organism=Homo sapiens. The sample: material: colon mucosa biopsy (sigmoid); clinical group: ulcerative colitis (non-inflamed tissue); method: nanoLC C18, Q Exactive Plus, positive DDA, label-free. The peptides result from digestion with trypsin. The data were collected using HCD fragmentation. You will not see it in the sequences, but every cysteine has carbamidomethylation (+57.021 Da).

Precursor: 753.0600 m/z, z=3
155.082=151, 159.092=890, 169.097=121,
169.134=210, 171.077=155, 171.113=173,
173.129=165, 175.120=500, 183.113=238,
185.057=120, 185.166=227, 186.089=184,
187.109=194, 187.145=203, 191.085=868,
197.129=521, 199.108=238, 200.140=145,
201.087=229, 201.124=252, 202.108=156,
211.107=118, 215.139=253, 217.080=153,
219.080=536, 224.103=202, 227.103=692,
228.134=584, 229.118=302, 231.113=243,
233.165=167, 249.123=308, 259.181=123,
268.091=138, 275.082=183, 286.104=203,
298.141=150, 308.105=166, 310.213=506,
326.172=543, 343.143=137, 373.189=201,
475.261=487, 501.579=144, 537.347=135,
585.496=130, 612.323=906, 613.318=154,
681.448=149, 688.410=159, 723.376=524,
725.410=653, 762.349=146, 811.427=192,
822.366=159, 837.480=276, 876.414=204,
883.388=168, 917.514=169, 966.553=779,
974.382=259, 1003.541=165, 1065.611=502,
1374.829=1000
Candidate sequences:
#1 SMFCNLEPVLVQLIHSVNR picked at isotope +1	fairly high
PTMs: only the fixed ones | Formula: C99H162N28O28S2 | Intensity explained: 38% | From protein: VPS35 endosomal protein-sorting factor-like (VPS35L, Q7Z3J2) | Species: Homo sapiens | Order not fixed by the main ion series: S1-M2, F3-E7, P8-L10, Q12-L13, S16-N18
Fragment annotation: {"175.12": "y(1)", "191.09": "a(2)", "219.08": "b(2)", "310.21": "internal PVL", "326.17": "internal EPV", "475.26": "y(4)", "612.32": "y(5)", "725.41": "y(6)", "966.55": "y(8)", "1065.61": "y(9)", "1374.83": "y(12)"}